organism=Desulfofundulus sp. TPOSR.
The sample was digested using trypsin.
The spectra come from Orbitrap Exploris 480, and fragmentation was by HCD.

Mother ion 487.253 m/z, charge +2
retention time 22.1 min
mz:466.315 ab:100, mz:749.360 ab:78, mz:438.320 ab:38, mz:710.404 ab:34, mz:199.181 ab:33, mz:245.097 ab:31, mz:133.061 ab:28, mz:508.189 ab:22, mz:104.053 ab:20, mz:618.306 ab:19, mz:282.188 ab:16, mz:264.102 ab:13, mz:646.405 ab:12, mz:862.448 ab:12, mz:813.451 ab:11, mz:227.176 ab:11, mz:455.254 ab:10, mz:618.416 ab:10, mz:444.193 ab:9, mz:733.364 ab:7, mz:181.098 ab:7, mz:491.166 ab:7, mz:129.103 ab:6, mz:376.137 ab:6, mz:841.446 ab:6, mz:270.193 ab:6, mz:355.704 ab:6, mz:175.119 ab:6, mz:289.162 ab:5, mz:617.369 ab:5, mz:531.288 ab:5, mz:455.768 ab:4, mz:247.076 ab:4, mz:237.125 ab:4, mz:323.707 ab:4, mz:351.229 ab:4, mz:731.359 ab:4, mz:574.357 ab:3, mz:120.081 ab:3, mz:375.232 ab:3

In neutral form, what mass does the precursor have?
972.491 Da, from (m/z − 1.00728) × 2.

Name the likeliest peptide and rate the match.
RLPVPM(+15.99)MN, 98%

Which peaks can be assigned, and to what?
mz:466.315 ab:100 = b4, mz:749.360 ab:78 = n/a, mz:438.320 ab:38 = a4, mz:710.404 ab:34 = b6, mz:199.181 ab:33 = n/a, mz:245.097 ab:31 = internal-PM(+15.99), mz:133.061 ab:28 = y1, mz:508.189 ab:22 = y4, mz:104.053 ab:20 = immonium M, mz:618.306 ab:19 = n/a, mz:282.188 ab:16 = b5^2, mz:264.102 ab:13 = y2, mz:646.405 ab:12 = b6-CH4SO, mz:862.448 ab:12 = n/a, mz:813.451 ab:11 = a7, mz:227.176 ab:11 = n/a, mz:455.254 ab:10 = p-CH4SO^2, mz:618.416 ab:10 = n/a, mz:444.193 ab:9 = y4-CH4SO, mz:733.364 ab:7 = n/a, mz:181.098 ab:7 = n/a, mz:491.166 ab:7 = y4-NH3, mz:129.103 ab:6 = n/a, mz:376.137 ab:6 = internal-PM(+15.99)M, mz:841.446 ab:6 = b7, mz:270.193 ab:6 = b2, mz:355.704 ab:6 = b6^2, mz:175.119 ab:6 = n/a, mz:289.162 ab:5 = n/a, mz:617.369 ab:5 = n/a, mz:531.288 ab:5 = n/a, mz:455.768 ab:4 = n/a, mz:247.076 ab:4 = y2-NH3, mz:237.125 ab:4 = n/a, mz:323.707 ab:4 = n/a, mz:351.229 ab:4 = n/a, mz:731.359 ab:4 = n/a, mz:574.357 ab:3 = n/a, mz:120.081 ab:3 = n/a, mz:375.232 ab:3 = n/a

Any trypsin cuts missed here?
The number of missed sites is 1: after R1.

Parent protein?
Enolase (eno, A0A1M6C4K1, Desulfofundulus thermosubterraneus), residues 142 to 149.

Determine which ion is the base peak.
The identity of the m/z 466.315 peak is b4: the first 4 residues (RLPV), charge 1+.